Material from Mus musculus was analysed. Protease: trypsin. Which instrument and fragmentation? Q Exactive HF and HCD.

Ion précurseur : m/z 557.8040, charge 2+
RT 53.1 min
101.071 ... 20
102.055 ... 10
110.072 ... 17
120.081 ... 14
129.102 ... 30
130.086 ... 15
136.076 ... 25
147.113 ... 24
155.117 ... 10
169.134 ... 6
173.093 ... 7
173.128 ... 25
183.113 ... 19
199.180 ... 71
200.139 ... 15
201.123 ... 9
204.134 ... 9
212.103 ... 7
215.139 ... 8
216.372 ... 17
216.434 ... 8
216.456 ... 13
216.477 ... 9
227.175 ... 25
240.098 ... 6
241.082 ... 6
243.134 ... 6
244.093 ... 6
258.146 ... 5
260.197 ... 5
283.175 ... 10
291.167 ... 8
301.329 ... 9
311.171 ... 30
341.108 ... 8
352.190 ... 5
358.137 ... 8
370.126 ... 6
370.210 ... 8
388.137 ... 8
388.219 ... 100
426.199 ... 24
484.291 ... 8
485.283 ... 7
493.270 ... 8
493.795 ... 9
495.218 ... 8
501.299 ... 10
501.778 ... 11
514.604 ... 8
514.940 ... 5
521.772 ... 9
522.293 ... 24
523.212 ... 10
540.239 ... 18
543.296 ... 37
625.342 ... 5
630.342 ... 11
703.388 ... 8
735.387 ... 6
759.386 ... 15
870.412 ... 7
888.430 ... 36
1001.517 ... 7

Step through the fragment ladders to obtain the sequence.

With a charge of 2+, the precursor at m/z 557.8040 amounts to 1113.593 Da as a neutral molecule.

y series | from C-terminus | start H2O + H+ (19.018):
y1 147.113: +128.095 = K
y2 204.134: +57.021 = G
y3 291.167: +87.033 = S
y4 388.219: +97.052 = P
y5 501.299: +113.080 = L/I
y6 630.342: +129.043 = E
y7 759.386: +129.044 = E
y8 888.430: +129.044 = E
y9 1001.517: +113.087 = L/I
Mass difference, last y ion to MH+: 113.08 = L/I

The matching peptide is LLEEEIPSGK; 1113.592 Da is its calculated mass. The steps do not tell L from I, so the letters chosen there are not shown by the ladders.

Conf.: 99%
Ion assignments: immonium E (102.055) | y1-H2O (129.102) | y1-NH3 (130.086) | y1 (147.113) | a2 (199.180) | y2 (204.134) | b2 (227.175) | y3 (291.167) | EEE-H2O internal (370.126) | y4-H2O (370.210) | EEE internal (388.137) | y4 (388.219) | y5 (501.299) | y6 (630.342) | y7 (759.386) | y8-H2O (870.412) | y8 (888.430) | y9 (1001.517)